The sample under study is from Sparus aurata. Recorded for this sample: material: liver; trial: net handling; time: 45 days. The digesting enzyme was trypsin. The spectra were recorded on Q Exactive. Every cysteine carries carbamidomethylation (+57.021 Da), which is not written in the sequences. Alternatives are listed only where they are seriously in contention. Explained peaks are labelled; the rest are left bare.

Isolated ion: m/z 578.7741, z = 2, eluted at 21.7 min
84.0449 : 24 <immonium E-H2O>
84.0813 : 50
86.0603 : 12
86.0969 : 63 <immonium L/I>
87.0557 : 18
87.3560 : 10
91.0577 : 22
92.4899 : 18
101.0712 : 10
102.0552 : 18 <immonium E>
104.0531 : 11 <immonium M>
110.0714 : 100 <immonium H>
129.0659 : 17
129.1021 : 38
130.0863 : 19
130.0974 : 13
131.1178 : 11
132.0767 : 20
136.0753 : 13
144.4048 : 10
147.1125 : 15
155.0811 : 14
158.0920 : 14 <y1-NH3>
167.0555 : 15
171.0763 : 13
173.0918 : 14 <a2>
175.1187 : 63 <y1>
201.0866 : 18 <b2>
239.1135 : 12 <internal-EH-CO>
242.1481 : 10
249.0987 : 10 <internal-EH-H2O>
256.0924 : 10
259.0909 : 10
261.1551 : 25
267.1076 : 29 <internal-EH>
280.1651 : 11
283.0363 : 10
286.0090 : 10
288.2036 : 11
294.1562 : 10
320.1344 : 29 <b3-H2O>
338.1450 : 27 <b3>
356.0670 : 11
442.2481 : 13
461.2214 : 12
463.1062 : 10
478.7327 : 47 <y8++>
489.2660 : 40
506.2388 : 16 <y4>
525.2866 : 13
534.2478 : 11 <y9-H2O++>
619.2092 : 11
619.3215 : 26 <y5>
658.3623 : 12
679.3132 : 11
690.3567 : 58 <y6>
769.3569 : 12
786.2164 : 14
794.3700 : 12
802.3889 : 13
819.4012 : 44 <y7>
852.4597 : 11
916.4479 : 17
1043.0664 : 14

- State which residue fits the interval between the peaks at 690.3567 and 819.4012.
  Peak-to-peak difference 129.0445; matches glutamate (E), residue mass 129.0426.

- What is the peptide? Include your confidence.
  AEHEALMAER [99%]